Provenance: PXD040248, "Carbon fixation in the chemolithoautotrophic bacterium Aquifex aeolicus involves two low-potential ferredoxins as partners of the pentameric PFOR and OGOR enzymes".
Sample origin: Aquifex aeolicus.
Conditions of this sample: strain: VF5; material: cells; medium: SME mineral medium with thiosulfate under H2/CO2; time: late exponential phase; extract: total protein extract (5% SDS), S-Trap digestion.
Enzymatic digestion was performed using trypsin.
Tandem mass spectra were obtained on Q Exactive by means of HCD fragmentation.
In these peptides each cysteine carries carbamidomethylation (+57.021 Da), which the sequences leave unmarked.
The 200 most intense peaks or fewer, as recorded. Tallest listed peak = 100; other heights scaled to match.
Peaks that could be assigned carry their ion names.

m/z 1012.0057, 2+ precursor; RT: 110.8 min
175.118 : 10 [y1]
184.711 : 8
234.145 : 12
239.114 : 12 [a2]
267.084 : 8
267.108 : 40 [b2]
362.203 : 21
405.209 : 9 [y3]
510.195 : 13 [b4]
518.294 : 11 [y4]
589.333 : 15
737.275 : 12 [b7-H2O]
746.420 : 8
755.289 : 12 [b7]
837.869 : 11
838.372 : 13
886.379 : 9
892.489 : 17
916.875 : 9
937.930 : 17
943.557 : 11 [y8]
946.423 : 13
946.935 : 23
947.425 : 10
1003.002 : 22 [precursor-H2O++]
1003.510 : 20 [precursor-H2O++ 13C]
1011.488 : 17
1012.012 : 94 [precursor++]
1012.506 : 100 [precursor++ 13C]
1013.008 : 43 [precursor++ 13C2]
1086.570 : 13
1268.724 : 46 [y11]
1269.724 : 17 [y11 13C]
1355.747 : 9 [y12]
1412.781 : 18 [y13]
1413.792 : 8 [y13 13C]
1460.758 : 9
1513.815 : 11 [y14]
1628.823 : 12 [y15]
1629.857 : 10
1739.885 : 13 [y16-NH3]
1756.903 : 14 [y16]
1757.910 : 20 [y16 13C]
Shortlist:
* HEQDTGSPEVQIAILTER (0.99)
Chemical formula: C85H139N25O32 | Precursor mass error: -2.4 ppm | Explained intensity: 70% | Backbone bonds with an ion: 10 of 17 | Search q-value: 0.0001 | Neutral mass: 2021.997 Da